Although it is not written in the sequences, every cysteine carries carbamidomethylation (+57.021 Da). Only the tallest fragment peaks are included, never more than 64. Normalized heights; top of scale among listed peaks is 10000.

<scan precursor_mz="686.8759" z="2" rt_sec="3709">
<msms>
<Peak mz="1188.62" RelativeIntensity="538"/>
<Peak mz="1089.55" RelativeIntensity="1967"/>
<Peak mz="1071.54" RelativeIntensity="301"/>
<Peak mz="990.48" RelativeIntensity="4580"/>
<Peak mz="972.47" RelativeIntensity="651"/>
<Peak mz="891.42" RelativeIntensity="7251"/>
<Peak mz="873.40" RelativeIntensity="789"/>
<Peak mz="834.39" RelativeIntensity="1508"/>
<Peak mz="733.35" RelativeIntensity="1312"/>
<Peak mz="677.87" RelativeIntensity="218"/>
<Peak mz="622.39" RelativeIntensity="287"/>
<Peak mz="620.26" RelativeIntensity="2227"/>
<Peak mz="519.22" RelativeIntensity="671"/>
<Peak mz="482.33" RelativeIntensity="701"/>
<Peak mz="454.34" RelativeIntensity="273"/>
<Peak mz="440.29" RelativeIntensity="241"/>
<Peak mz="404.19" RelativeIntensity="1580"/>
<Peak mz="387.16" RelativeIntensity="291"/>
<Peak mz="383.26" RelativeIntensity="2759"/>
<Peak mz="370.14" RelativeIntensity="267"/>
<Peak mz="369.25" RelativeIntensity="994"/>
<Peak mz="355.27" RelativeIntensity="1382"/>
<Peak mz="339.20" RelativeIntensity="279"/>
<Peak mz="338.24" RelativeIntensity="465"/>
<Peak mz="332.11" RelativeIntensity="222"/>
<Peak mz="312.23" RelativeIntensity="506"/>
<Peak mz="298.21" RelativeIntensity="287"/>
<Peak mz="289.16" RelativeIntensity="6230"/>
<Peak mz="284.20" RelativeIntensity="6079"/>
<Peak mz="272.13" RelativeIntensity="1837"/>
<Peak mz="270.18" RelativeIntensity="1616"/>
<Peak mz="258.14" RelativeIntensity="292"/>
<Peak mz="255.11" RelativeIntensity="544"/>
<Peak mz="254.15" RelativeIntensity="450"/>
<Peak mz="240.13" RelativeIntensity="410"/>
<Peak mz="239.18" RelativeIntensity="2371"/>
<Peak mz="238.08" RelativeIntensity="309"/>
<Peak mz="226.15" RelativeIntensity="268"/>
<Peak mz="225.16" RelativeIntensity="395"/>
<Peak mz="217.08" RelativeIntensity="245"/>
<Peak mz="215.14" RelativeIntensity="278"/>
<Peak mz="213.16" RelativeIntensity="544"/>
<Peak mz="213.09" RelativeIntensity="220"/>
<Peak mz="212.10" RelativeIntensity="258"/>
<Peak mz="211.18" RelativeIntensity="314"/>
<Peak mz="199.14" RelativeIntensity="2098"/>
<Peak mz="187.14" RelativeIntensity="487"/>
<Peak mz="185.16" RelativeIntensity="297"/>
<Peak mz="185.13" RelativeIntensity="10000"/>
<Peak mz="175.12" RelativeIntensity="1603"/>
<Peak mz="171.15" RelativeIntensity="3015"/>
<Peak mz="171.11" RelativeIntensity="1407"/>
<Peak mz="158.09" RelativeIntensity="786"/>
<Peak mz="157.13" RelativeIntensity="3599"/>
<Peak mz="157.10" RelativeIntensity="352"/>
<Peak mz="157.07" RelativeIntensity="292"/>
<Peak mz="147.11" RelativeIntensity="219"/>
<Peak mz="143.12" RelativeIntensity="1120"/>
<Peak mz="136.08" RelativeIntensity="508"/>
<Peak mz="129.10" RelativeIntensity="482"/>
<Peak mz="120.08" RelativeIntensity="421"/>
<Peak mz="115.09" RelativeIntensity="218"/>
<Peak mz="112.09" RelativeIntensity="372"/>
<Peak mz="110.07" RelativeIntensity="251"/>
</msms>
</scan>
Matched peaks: 175.12 (y1) | 289.16 (y2) | 404.19 (y3) | 519.22 (y4) | 620.26 (y5) | 733.35 (y6) | 834.39 (y7) | 891.42 (y8) | 990.48 (y9) | 1089.55 (y10) | 1188.62 (y11) | 185.13 (b2) | 284.20 (b3) | 383.26 (b4) | 482.33 (b5) | 158.09 (y1-NH3) | 272.13 (y2-NH3) | 387.16 (y3-NH3) | 873.40 (y8-H2O) | 972.47 (y9-H2O) | 1071.54 (y10-H2O) | 622.39 (b7-H2O) | 157.13 (a2) | 355.27 (a4) | 454.34 (a5) | 677.87 (precursor-H2O^2) | 129.10 (int VG-CO) | 143.12 (int AV-CO) | 157.10 (int VG) | 171.11 (int AV) | 171.15 (int VV-CO) | 187.14 (int TI-CO) | 199.14 (int VV) | 215.14 (int TI) | 217.08 (int TD) | 240.13 (int VGT-H2O) | 258.14 (int VGT) | 270.18 (int AVV) | 298.21 (int VVV) | 332.11 (int TDD) | 369.25 (int AVVV) | 112.09 (imm R-NH3)
Putative IDs:
1. IAVVVGTITDDNR	confident, 99%
Theoretical neutral mass: 1371.7358 Da | Mass error: +1.1 ppm | Bond coverage: 11 of 12 | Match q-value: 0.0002 | Protein's organism: Brugia malayi | Residues whose order the peaks leave open: I1-A2

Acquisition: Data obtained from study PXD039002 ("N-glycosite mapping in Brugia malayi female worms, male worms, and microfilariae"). Sample origin: Brugia malayi. The proteins underwent trypsin digestion. For these measurements the instrument was Q Exactive and fragmentation was done by HCD.